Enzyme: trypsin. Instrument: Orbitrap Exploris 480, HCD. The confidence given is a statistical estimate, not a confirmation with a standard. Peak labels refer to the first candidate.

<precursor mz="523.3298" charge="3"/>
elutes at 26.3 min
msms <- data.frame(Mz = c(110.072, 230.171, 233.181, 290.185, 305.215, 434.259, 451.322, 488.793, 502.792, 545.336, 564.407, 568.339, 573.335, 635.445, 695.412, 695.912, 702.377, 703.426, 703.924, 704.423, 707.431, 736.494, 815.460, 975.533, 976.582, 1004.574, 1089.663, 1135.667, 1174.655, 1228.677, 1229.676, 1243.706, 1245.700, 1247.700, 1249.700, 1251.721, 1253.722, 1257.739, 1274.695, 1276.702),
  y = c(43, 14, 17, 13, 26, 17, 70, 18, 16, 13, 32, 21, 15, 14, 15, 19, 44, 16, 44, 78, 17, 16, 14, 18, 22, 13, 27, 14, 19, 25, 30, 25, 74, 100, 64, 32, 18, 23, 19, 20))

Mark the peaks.
| m/z | ion |
|---|---|
| 451.322 | y1 |
| 564.407 | y2 |
| 635.445 | y3 |
| 736.494 | y4 |
| 434.259 | b1 |
| 1004.574 | b6 |
| 502.792 | b6++ |
| 573.335 | b2-NH3 |
| 702.377 | b3-NH3 |
| 815.460 | b4-NH3 |
| 976.582 | a6 |
| 305.215 | whole tag |

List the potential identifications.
{"[+304.2071]-ERELTALK[+304.2071]": "confident, 99%"}

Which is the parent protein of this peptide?
Cingulin-like protein 1 (Cgnl1, Q6AW69), residues 753 to 760 (other genes whose proteins hold it: 1).

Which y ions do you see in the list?
y1, y2, y3 and y4.

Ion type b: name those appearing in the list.
b1 and b6.

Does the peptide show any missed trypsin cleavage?
Yes, 1: after R2.